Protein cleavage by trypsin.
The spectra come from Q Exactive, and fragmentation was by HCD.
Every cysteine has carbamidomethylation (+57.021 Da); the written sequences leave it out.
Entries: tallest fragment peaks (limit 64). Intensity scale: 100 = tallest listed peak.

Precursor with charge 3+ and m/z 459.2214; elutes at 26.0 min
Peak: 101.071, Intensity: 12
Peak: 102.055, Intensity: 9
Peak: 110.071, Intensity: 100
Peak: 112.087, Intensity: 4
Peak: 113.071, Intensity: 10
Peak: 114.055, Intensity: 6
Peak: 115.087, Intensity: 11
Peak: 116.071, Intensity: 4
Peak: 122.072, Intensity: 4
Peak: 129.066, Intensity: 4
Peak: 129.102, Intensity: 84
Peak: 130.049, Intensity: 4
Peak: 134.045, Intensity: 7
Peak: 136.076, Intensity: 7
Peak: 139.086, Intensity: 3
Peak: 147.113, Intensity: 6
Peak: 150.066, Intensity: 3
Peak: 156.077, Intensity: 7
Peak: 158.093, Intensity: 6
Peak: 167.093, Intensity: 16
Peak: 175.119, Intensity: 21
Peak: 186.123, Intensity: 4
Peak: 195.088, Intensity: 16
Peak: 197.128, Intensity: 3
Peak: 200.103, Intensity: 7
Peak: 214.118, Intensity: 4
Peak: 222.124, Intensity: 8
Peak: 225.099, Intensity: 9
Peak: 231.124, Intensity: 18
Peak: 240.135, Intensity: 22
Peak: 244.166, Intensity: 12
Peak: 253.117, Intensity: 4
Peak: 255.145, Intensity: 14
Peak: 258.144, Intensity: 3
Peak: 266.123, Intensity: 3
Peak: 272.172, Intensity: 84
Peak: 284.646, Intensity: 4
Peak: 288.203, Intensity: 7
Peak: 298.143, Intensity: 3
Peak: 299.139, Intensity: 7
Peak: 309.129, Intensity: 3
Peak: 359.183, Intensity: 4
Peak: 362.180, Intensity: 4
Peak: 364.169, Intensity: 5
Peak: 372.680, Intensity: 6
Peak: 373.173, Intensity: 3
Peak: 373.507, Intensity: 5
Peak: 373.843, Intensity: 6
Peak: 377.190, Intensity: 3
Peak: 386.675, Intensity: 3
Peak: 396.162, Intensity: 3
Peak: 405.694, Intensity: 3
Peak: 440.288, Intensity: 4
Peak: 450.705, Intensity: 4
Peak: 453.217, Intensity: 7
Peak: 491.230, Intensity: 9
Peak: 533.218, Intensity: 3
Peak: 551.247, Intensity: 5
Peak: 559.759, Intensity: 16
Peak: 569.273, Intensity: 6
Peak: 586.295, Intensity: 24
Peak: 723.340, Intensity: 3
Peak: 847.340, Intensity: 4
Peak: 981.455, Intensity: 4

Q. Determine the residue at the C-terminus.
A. R, that is, arginine.

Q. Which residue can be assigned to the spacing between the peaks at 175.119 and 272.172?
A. The interval measures 97.053 and matches proline (P), residue mass 97.053.

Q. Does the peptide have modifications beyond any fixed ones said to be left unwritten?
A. Nope.

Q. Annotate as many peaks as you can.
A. 175.119 [y1 +R], 272.172 [y2 +P], 586.295 [y5 +QGE], 362.180 [y6^2 +H], 405.694 [y7^2 +S], 981.455 [y9 +GN], 491.230 [y9^2], 559.759 [y10^2 +H], 373.507 [y10^3], 258.144 [b2 +EK], 158.093 [y1-17], 255.145 [y2-17], 569.273 [y5-17], 284.646 [y5-18^2], 551.247 [y10-17^2], 240.135 [b2-18], 377.190 [b3-18], 386.675 [b7-18^2], 450.705 [b8-18^2], 102.055 [a1], 453.217 [parent-18^3], 167.093 [internal-HG-28], 195.088 [internal-HG], 225.099 [internal-SH], 266.123 [internal-HQ], 309.129 [internal-HGN], 396.162 [internal-HGNS], 101.071 [imm(Q)], 110.071 [imm(H)], 112.087 [imm(R-17)], 373.843 [y10^3 13C]

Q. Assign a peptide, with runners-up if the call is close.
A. EKHGNSHQGEPR (firm)